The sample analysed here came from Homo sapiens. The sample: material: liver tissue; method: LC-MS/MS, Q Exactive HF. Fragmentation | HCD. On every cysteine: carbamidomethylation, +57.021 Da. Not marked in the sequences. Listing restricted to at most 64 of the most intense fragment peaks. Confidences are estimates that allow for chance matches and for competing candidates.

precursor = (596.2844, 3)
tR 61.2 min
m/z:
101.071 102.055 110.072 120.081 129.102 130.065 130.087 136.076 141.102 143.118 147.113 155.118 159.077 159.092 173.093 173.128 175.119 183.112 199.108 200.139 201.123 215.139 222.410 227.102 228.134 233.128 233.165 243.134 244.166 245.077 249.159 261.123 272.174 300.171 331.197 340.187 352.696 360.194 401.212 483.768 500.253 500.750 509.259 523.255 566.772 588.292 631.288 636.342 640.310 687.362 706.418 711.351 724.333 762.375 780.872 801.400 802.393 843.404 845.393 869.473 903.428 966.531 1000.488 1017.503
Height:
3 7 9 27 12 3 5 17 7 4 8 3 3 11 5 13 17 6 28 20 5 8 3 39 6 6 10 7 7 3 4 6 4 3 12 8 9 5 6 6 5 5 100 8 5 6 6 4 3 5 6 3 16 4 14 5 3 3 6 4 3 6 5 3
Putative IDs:
1) PELWEDPSEFRPER (prob. 99%)
Modifications: none | Elemental formula: C80H115N21O26 | Organism: Homo sapiens | Precursor neutral mass: 1785.831 Da | Stretches of unproven order: P7-E9, F10-R11, P12-E13
Interpreted peaks: 102.055 (E immonium), 120.081 (F immonium), 159.092 (W immonium), 175.119 (y1), 199.108 (a2), 215.139 (internal-EL-28), 227.102 (b2), 243.134 (internal-EL), 245.077 (internal-ED), 272.174 (internal-LW-28), 300.171 (internal-LW), 340.187 (b3), 352.696 (y5^2+), 401.212 (y3), 500.253 (y8-18^2+), 500.750 (y8-17^2+), 509.259 (y8^2+), 566.772 (y9^2+), 631.288 (y10^2+), 687.362 (y5-17), 724.333 (y11^2+), 780.872 (y12^2+), 845.393 (y13^2+), 903.428 (y7-17), 1000.488 (y8-17), 1017.503 (y8)